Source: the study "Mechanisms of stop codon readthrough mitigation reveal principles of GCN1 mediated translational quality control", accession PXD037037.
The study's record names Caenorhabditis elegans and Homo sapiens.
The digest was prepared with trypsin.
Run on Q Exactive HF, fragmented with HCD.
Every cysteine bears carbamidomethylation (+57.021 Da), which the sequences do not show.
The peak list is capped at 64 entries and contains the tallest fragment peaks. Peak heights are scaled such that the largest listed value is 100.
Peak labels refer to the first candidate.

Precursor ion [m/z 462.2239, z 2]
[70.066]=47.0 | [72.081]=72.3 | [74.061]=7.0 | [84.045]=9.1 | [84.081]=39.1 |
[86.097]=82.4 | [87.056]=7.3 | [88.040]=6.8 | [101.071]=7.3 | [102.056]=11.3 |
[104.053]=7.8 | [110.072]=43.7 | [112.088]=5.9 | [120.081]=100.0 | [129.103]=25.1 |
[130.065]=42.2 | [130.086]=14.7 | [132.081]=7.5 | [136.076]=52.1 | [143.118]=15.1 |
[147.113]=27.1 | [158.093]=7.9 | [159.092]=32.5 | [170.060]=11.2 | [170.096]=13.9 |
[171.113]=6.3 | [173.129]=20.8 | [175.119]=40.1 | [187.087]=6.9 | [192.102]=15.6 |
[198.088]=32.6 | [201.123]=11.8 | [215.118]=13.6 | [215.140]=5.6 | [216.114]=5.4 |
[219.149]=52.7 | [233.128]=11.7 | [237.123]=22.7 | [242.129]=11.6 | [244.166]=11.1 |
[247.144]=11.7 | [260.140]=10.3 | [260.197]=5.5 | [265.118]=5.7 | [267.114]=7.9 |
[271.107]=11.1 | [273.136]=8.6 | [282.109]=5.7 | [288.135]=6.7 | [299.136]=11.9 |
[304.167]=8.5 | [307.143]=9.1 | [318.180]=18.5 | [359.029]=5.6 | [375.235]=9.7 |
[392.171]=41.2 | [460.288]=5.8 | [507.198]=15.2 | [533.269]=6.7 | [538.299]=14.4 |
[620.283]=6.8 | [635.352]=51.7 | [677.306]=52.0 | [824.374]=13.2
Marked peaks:
175.119,y_1 +R
392.171,y_3 +GC
507.198,y_4 +D
620.283,y_5 +I
677.306,y_6 +G
824.374,y_7 +F
247.144,b_2 +VF
304.167,b_3 +G
158.093,y_1-NH3
219.149,a_2
318.180,int FGI
72.081,immonium V
86.097,immonium L/I
88.040,immonium D
112.088,immonium R-NH3
120.081,immonium F
Match: VFGIDGCR (confident, 99%)
Modified residues: only the fixed ones | Elemental formula: C39H62N12O12S | Error: +0.2 ppm | Backbone bonds with an ion: 6 of 7 | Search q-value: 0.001 | From protein: Aminomethyltransferase (gcst-1, Q22968) | Position in protein: 206-213 | Species: Caenorhabditis elegans | Measured neutral mass: 922.433 Da | Stretches of unproven order: G6-C7